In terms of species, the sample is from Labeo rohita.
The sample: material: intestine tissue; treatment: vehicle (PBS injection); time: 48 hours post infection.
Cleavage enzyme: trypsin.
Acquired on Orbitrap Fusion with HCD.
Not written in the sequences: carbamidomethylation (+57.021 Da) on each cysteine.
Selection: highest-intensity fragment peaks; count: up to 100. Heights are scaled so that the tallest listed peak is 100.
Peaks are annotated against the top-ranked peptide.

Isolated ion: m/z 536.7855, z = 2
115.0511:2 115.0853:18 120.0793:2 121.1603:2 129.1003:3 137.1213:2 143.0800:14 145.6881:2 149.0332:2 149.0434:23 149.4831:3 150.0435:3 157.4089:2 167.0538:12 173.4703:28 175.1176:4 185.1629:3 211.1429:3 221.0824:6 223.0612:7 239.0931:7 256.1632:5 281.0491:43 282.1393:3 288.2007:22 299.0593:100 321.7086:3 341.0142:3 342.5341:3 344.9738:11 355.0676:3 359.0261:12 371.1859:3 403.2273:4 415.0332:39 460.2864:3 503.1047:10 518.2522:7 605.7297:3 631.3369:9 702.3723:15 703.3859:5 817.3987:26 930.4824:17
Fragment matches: 175.1176 [y1 +R], 288.2007 [y2 +I], 403.2273 [y3 +D], 518.2522 [y4 +D], 631.3369 [y5 +L], 702.3723 [y6 +A], 817.3987 [y7 +D], 930.4824 [y8 +L], 143.0800 [b1 +(carb)-V], 256.1632 [b2 +L], 371.1859 [b3 +D], 115.0853 [a1]
Top hit: (carb)-VLDALDDIR
Match probability: 0.90
Molecular formula: C45H77N13O17; Calculated monoisotopic mass: 1071.5560 Da; Mass error: +0.4 ppm; Share of listed intensity explained: 29%; Backbone bonds with an ion: 8 of 8; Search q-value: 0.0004